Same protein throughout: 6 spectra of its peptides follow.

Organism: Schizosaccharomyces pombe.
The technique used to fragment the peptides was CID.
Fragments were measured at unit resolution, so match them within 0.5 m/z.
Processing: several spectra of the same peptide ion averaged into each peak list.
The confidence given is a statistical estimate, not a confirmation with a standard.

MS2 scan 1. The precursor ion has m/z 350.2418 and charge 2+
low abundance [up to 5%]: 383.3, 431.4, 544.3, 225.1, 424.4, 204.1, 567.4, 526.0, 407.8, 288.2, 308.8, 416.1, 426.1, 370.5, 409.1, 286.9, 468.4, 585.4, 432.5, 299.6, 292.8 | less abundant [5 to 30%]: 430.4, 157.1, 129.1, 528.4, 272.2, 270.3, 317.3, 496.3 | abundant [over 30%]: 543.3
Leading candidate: GVILLGK (confidence 98%)
What each peak is: a2 or y1-H2O (129.1) | b2 (157.1) | y2 (204.1) | b3 (270.3) | y5(2+) (272.2) | y3 (317.3) | b4 (383.3) | y4 (430.4) | y4 isotope (431.4) | b5 (496.3) | y5 (543.3) | y5 isotope (544.3)

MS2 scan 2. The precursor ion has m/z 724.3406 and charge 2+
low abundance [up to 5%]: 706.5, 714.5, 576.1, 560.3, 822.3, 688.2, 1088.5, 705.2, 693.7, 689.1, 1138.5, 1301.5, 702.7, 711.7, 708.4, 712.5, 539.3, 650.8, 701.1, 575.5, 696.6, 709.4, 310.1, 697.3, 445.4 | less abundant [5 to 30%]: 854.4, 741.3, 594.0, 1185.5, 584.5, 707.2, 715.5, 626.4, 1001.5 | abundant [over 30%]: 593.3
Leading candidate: FDPSFLDSTQYK (confidence 99%)
What each peak is: y2 (310.1) | y4 (539.3) | b5-H2O (576.1) | y10(2+) (593.3) | y5 (626.4) | b6 (707.2) | precursor-H2O(2+) (715.5) | y6 (741.3) | b7 (822.3) | y7 (854.4) | y8 (1001.5) | y9 (1088.5) | b10 (1138.5) | y10 (1185.5) | b11 (1301.5)

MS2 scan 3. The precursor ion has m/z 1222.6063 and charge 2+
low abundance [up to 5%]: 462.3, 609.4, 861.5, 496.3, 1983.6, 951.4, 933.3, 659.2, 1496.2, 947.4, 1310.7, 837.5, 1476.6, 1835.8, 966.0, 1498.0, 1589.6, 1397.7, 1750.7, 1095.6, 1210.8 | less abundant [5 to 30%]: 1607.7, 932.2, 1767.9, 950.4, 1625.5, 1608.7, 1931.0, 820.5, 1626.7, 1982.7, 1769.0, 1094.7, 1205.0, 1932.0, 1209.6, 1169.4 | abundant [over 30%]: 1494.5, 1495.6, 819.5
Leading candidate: EASLLYC[Carbamidomethyl]LPSTDFQPLFVSEK (confidence 99%)
What each peak is: y4 (462.3) | b5-H2O (496.3) | y5 (609.4) | b6-H2O (659.2) | y7 (819.5) | y7 isotope (820.5) | b7 (837.5) | b8-H2O (932.2) | b8-H2O isotope (933.3) | y8 (947.4) | b8 (950.4) | b8 isotope (951.4) | y16(2+) (966.0) | y9 (1094.7) | y9 isotope (1095.6) | y10 (1209.6) | y11 (1310.7) | y12 (1397.7) | y13-H2O (1476.6) | y13 (1494.5) | y13 isotope (1495.6) | y14 or b14-H2O (1607.7) | b14 (1625.5) | b14 isotope (1626.7) | y15-NH3 (1750.7) | y15 (1767.9) | y15 isotope (1769.0) | b16 (1835.8) | y16 (1931.0) | y16 isotope (1932.0)

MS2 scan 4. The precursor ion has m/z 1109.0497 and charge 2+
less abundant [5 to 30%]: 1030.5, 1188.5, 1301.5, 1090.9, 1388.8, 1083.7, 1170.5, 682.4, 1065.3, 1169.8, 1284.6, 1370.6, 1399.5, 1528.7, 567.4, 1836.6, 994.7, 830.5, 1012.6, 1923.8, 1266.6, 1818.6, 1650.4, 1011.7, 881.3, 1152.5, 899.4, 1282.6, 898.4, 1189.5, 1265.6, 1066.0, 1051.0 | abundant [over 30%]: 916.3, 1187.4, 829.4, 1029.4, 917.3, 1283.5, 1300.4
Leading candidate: GGVTSSSLEVLASLSFDDASFK (confidence 99%)
What each peak is: y5 (567.4) | y6 (682.4) | y7 (829.4) | y7 isotope (830.5) | y8-H2O (898.4) | y8 (916.3) | b11-H2O or y9-NH3 (1012.6) | y9 (1029.4) | b13-H2O or y11-NH3 (1170.5) | y11 (1187.4) | y12-H2O (1282.6) | b14-H2O or y12-NH3 (1283.5) | y12 (1300.4) | b15-H2O (1370.6) | b15 (1388.8) | y13 (1399.5) | y14 (1528.7) | b19-H2O (1818.6) | b19 (1836.6) | b20 (1923.8)

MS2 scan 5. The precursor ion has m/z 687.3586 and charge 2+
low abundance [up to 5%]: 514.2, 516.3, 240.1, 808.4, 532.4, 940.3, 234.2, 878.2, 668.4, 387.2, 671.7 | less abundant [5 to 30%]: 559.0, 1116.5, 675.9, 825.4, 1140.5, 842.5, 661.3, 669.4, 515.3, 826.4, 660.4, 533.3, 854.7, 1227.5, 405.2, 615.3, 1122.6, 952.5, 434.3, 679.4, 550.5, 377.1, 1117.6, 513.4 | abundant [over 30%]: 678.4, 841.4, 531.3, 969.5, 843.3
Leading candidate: GSIFQYFPSLSK (confidence 99%)
What each peak is: y2 (234.2) | b3-H2O (240.1) | a4 (377.1) | b4-H2O (387.2) | b4 (405.2) | y4 (434.3) | y5-H2O (513.4) | b5-H2O (515.3) | y5 (531.3) | y5 isotope (532.4) | b5 (533.3) | y9(2+) (559.0) | y10(2+) (615.3) | y6-H2O (660.4) | y6-NH3 (661.3) | a6 (668.4) | b7-H2O (825.4) | y7 (841.4) | y7 isotope (842.5) | b7 (843.3) | b8 (940.3) | y8-NH3 (952.5) | y8 (969.5) | y9 (1116.5) | y9 isotope (1117.6) | b10-H2O (1122.6) | b10 (1140.5) | b11 (1227.5)

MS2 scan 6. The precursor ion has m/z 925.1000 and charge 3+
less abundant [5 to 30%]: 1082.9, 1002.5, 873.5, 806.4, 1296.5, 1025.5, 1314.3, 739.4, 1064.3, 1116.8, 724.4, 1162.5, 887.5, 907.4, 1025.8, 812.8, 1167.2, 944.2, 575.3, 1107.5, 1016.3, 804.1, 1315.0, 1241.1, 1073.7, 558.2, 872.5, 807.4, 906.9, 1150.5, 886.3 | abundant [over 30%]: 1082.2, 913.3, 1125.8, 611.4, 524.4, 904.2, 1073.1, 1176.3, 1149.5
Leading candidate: FVYQHVVSSDPFAFFDYISTEM[Oxidation]K (confidence 99%)
What each peak is: y4 (524.4) | y9(2+) (575.3) | y5 (611.4) | y6 (724.4) | b13(2+) (739.4) | b14-H2O(2+) (804.1) | y13(2+) (806.4) | b14(2+) (812.8) | b7 (873.5) | b15(2+) (886.3) | y7 (887.5) | y15(2+) (907.4) | b16(2+) (944.2) | y8 (1002.5) | b17(2+) (1025.5) | b18-H2O(2+) (1073.1) | b18(2+) (1082.2) | b19-H2O(2+) (1116.8) | b19(2+) (1125.8) | y9 (1149.5) | y9 isotope (1150.5) | b10 (1162.5) | b20-H2O(2+) (1167.2) | b20(2+) (1176.3) | y10 (1296.5)

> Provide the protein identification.
Probable NAD-specific glutamate dehydrogenase (gdh2, Q9USN5).

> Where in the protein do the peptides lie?
GSIFQYFPSLSK (326-337), EASLLYCLPSTDFQPLFVSEK (388-408), FDPSFLDSTQYK (572-583), GVILLGK (655-661), GGVTSSSLEVLASLSFDDASFK (938-959), FVYQHVVSSDPFAFFDYISTEMK (1079-1101).

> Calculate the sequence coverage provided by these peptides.
The covered part amounts to 97 of 1106 residues (9%).